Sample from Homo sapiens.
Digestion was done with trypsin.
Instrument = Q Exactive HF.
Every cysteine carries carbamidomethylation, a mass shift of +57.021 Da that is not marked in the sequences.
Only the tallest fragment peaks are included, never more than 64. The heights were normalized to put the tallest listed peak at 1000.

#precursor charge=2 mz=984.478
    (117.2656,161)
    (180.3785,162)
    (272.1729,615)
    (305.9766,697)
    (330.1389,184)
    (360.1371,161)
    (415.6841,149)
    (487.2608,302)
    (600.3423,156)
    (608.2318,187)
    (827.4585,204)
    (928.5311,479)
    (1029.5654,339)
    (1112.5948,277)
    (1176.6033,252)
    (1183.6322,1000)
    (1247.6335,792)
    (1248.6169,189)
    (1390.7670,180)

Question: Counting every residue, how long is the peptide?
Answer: The peptide is 18 residues long.

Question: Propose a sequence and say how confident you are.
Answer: YDGSGQIAM(+15.99)TTNLLSQPR
Probability: 99%
Not ruled out: none

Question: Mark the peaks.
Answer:
m/z 1183.63: y11-64
m/z 1247.63: y11
m/z 272.17: y2
m/z 928.53: y8
m/z 1029.57: y9
m/z 487.26: y4
m/z 1112.59: y10-64
m/z 1176.60: y10
m/z 827.46: y7
m/z 608.23: b6
m/z 330.14: internal GSGQ
m/z 600.34: y5

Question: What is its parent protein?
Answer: Low-density lipoprotein receptor-related protein 2 (LRP2, P98164), residues 2621 to 2638.

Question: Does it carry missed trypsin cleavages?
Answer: No, none.